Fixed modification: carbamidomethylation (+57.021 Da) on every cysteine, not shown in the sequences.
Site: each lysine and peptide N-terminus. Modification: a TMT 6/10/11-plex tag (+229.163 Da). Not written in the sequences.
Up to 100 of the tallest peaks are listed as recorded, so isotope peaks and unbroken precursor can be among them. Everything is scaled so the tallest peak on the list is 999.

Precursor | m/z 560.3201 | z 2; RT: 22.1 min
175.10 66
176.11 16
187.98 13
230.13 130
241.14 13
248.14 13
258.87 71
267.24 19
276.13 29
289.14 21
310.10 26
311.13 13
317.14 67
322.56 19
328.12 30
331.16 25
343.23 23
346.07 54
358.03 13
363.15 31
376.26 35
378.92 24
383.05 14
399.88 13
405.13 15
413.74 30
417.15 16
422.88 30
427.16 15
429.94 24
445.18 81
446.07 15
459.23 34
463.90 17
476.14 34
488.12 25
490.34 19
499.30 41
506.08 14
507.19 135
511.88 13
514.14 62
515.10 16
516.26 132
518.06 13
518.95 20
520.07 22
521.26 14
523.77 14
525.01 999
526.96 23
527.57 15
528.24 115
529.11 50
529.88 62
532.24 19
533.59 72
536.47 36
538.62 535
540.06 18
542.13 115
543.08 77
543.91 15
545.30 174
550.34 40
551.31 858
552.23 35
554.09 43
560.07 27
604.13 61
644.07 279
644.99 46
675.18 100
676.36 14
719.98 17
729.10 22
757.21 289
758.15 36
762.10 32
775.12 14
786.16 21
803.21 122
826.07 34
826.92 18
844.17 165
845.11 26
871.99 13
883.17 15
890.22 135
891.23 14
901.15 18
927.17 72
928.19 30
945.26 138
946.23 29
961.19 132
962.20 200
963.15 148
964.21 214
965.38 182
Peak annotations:
y1 +R 175.10
y2 +T 276.13
y3 +S 363.15
y4 +L 476.14
y5 +Q 604.13
y6 +A 675.18
y7 +Q 803.21
b1 +S 317.14
b2 +Q 445.18
b3 +A 516.26
b4 +Q 644.07
b5 +L 757.21
b6 +S 844.17
b7 +T 945.26
y2-NH3 258.87
y7-NH3 786.16
a1 289.14
a3 488.12
prec-H2O(2+) 551.31
b2 isotope 446.07
b4 isotope 644.99
y6 isotope 676.36
b5 isotope 758.15
b6 isotope 845.11
b7 isotope 946.23
Top hit: SQAQLSTR (99%)
PTMs: only the fixed ones; Elemental formula: C43[13C]4H83N14[15N]O16; Matched intensity: 36%; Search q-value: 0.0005; From protein: Ribosomal protein S6 kinase-like 1 (Rps6kl1, Q8R2S1); Protein positions: 249-256; Observed mass: 1118.626 Da; Order not fixed by the main ion series: none

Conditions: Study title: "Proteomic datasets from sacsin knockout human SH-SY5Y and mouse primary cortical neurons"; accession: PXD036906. Derived from Mus musculus. The peptides come from proteins digested with trypsin. Fragmented using CID. Fragments were measured at unit resolution, so match them within 0.5 m/z.